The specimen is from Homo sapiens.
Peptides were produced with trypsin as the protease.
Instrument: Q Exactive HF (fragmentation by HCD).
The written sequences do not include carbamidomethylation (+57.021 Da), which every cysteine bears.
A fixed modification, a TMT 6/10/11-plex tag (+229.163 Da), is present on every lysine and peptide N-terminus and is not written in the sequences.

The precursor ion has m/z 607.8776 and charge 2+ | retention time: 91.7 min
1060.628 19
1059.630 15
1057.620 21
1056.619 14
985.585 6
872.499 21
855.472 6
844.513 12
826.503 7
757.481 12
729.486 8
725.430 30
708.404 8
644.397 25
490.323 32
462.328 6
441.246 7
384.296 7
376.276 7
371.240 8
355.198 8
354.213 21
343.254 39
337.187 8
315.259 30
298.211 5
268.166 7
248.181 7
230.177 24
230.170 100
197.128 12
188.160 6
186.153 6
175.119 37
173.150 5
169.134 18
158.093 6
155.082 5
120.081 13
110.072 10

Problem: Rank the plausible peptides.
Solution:
- IFPGLSPVR (0.99)

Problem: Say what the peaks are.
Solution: 120.08 immonium F, 155.08 int PG, 158.09 y1-NH3, 169.13 int PV-CO, 175.12 y1, 197.13 int PV, 230.17 tag ion, 268.17 int PGL, 315.26 a1, 343.25 b1, 354.21 y3-NH3, 355.20 int PGLS, 371.24 y3, 441.25 y4-NH3, 462.33 a2, 490.32 b2, 644.40 b4, 708.40 y7-NH3, 725.43 y7, 729.49 a5, 757.48 b5, 826.50 b6-H2O, 844.51 b6, 855.47 y8-NH3, 872.50 y8

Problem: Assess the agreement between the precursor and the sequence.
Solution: Computed m/z 607.8766, giving +1.7 ppm error.

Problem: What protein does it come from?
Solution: F-actin-uncapping protein LRRC16A (CARMIL1, Q5VZK9), residues 117 to 125.

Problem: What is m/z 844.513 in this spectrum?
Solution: The ion observed at m/z 844.513 is b6. It represents the first 6 residues (IFPGLS), charge 1+.

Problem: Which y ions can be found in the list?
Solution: y1, y3, y7 and y8.